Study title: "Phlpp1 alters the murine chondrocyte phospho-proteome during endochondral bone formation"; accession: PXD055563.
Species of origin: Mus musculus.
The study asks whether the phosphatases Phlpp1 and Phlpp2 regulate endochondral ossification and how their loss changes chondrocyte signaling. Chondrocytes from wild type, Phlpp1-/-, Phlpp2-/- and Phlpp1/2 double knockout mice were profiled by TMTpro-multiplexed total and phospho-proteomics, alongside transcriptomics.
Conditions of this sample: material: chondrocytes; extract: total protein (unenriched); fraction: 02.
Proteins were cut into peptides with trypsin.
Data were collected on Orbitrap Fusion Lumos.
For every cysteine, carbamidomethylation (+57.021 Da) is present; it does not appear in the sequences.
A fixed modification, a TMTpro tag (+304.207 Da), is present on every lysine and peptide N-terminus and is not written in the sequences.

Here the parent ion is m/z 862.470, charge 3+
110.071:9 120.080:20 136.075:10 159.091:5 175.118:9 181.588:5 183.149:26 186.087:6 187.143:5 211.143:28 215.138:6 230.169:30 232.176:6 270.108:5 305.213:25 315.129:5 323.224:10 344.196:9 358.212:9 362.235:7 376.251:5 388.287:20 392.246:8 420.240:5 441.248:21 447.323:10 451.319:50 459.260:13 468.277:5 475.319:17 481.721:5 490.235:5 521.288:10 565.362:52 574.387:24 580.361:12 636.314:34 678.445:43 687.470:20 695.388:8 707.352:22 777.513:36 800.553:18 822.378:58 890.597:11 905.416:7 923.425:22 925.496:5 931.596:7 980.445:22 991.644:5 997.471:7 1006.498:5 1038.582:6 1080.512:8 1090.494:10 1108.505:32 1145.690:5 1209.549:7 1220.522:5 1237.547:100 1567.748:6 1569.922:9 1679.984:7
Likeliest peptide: SEDADTGQEPLFTIVINK 0.99
Formula: C102[13C]14H187N23[15N]4O38
Calculated monoisotopic mass: 2584.3881 Da
Matched intensity: 67%
Backbone bonds with an ion: 15 of 17
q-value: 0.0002
Protein match: Rhotekin (Rtkn, Q8C6B2)
Location: 345-362
Organism: Mus musculus
Observed mass: 2584.388 Da
Residues whose order the peaks leave open: P10-F12
Assignments: 120.080 -> imm(F), 183.149 -> internal PL-CO, 186.087 -> internal GQ, 187.143 -> internal TI-CO, 211.143 -> internal PL, 215.138 -> internal TI, 305.213 -> whole tag, 315.129 -> internal GQE, 358.212 -> internal PLF, 392.246 -> b(1), 451.319 -> y(1), 459.260 -> internal PLFT, 521.288 -> b(2), 565.362 -> y(2), 636.314 -> b(3), 678.445 -> y(3), 707.352 -> b(4), 777.513 -> y(4), 822.378 -> b(5), 890.597 -> y(5), 905.416 -> b(6)-H2O, 923.425 -> b(6), 980.445 -> b(7), 991.644 -> y(6), 1080.512 -> a(8), 1090.494 -> b(8)-H2O, 1108.505 -> b(8), 1209.549 -> a(9), 1220.522 -> b(9)-NH3, 1237.547 -> b(9)